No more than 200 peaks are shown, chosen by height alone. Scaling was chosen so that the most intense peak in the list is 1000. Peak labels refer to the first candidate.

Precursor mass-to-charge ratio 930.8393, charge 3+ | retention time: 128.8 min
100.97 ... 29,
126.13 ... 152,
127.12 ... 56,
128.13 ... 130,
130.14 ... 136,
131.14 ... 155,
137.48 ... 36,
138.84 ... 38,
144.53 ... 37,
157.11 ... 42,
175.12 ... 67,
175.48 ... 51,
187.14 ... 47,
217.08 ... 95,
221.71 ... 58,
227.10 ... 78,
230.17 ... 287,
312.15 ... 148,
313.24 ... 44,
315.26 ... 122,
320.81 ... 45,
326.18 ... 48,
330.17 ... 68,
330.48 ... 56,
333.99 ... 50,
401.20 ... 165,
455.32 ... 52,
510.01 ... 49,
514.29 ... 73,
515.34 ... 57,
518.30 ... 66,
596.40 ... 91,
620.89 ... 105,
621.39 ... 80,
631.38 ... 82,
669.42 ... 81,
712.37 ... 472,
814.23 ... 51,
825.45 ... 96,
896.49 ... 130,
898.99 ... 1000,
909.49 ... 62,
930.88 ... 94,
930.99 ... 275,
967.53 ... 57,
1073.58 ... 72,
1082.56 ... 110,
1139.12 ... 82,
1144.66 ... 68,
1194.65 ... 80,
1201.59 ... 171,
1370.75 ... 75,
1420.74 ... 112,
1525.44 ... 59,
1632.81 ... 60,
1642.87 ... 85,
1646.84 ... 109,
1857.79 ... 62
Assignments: 175.12 [y1 +R], 712.37 [y7], 825.45 [y8 +I], 896.49 [y9 +A], 967.53 [y10 +A], 1194.65 [y12 +LN], 1420.74 [y14 +PE], 1646.84 [y16 +PE], 1082.56 [y18(2+) +C[Carbamidomethyl]K[TMT6plex]], 1139.12 [y19(2+) +L], 217.08 [b2 +DT], 330.17 [b3 +I], 401.20 [b4 +A], 514.29 [b5 +L], 1144.66 [b8 +LC[Carbamidomethyl]K[TMT6plex]], 1370.75 [b10 +PE], 157.11 [y1-H2O], 326.18 [y3-NH3], 312.15 [b3-H2O], 227.10 [int. PE], 455.32 [int. K[TMT6plex]P], 518.30 [int. C[Carbamidomethyl]K[TMT6plex]], 631.38 [int. LC[Carbamidomethyl]K[TMT6plex]], 230.17 [intact tag], 126.13 [tag reporter], 127.12 [tag reporter], 128.13 [tag reporter], 130.14 [tag reporter], 131.14 [tag reporter]
Best candidate: DTIALLC[Carbamidomethyl]K[TMT6plex]PEPELNAAIPSANPAR
Match confidence: 0.99
Alternatives: none
Elemental formula: C119[13C]4H205N32[15N]O38S | Calculated mass: 2789.4949 Da | Mass error: +0.4 ppm | Share of listed intensity explained: 52% | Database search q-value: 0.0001 | Source protein: BRO1 domain-containing protein (PDCD6IP, A0ABI7WEA7) | Species: Felis catus | Precursor neutral mass: 2789.496 Da

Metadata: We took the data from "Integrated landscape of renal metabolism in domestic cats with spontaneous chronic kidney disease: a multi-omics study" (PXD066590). Organism(s): Felis catus. Protease for the digest: trypsin. The instrument in this experiment was Orbitrap Fusion Lumos.